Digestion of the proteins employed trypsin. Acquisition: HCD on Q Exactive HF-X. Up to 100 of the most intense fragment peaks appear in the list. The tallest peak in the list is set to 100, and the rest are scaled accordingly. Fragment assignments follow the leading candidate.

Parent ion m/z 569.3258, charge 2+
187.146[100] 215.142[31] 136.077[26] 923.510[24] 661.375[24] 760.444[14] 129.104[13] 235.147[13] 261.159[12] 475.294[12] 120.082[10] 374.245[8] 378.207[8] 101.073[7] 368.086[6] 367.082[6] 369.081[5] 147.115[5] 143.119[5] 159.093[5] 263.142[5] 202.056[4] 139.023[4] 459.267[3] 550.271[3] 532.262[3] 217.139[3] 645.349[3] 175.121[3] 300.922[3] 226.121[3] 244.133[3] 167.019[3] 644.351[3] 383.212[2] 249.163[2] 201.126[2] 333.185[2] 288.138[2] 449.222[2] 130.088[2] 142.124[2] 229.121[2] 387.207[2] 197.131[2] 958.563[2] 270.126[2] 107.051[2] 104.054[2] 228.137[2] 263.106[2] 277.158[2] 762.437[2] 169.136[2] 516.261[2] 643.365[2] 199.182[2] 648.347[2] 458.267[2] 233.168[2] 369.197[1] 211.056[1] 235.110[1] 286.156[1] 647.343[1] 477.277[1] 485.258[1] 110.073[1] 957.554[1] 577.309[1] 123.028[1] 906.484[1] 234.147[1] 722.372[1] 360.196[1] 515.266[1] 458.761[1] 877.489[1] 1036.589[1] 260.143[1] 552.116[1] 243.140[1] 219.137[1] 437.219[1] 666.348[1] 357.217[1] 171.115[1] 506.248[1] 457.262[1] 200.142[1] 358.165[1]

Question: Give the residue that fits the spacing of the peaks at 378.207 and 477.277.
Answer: Spacing 99.070 -> valine (V), residue mass 99.068.

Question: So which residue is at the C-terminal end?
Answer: K, lysine.

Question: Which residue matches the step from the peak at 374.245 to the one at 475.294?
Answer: The peaks are 101.049 apart, matching threonine (T) with residue mass 101.048.

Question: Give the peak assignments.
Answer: 147.115 [y1 +K]; 261.159 [y2 +N]; 374.245 [y3 +L]; 475.294 [y4 +T]; 661.375 [y5 +W]; 760.444 [y6 +V]; 923.510 [y7 +Y]; 1036.589 [y8 +L]; 215.142 [b2 +TL]; 378.207 [b3 +Y]; 477.277 [b4 +V]; 877.489 [b7 +WTL]; 129.104 [y1-H2O]; 130.088 [y1-NH3]; 244.133 [y2-NH3]; 357.217 [y3-NH3]; 458.267 [y4-NH3]; 643.365 [y5-H2O]; 644.351 [y5-NH3]; 906.484 [y7-NH3]; 197.131 [b2-H2O]; 360.196 [b3-H2O]; 459.267 [b4-H2O]; 645.349 [b5-H2O]; 187.146 [a2]; 200.142 [internal LN-CO]; 228.137 [internal LN]; 235.147 [internal YV-CO]; 249.163 [internal LY-CO]; 260.143 [internal WT-CO]; 263.142 [internal YV]; 270.126 [internal WT-H2O]; 277.158 [internal LY]; 286.156 [internal VW]; 288.138 [internal WT]; 369.197 [internal VWT-H2O]; 387.207 [internal VWT]; 449.222 [internal YVW]; 515.266 [internal WTLN]; 550.271 [internal YVWT]; 136.077 [imm. Y]; 159.093 [imm. W]

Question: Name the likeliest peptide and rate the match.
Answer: TLYVWTLNK [0.99]